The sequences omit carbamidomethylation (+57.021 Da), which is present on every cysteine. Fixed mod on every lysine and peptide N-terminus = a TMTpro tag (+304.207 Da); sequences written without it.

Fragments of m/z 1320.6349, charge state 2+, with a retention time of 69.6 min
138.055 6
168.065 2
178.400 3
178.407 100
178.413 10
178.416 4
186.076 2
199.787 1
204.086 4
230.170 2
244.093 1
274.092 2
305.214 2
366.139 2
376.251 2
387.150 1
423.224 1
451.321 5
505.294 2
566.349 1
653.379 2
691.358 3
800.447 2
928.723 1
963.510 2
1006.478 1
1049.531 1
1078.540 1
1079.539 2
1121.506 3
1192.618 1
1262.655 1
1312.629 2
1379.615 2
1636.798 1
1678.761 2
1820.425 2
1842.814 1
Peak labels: 451.32 y1 +K; 566.35 y2 +D; 653.38 y3 +S; 800.45 y4 +F; 963.51 y5 +Y; 1078.54 y6 +D; 1262.66 y8 +AL; 376.25 b1 +A; 505.29 b2 +E; 691.36 b4 +GE; 1006.48 b6 +WE; 1121.51 b7 +D; 305.21 tag ion
Likeliest peptide: AEGEWEDQEALDYFSDK
Confidence in the match: 0.90
Calculated mass: 2639.2524 Da | Precursor mass error: +1.1 ppm | Explained intensity: 14% | Backbone bonds with an ion: 12 of 16 | Protein: Bcl-2-associated transcription factor 1 (BCLAF1, Q9NYF8) | Residues: 371-387 | Organism: Homo sapiens | Residues whose order the peaks leave open: G3-E4, W5-E6, Q8-E9, A10-L11

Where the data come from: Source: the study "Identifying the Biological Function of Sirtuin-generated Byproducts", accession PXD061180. The analysed material came from Homo sapiens. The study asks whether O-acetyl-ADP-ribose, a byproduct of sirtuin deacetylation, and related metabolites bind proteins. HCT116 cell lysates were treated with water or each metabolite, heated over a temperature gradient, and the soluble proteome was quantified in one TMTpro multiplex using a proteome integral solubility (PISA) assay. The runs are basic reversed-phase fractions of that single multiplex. Recorded for this sample: strain: HCT116; material: cell lysate; extract: soluble fraction after 48-58 °C heat gradient; multiplexed treatments: water control, O-acetyl-ADP-ribose, ADP-ribose, nicotinamide, NAD, AMP (1 mM each). The protein sample was treated with trypsin for digestion. Instrument = Orbitrap Fusion Lumos; fragmentation = HCD.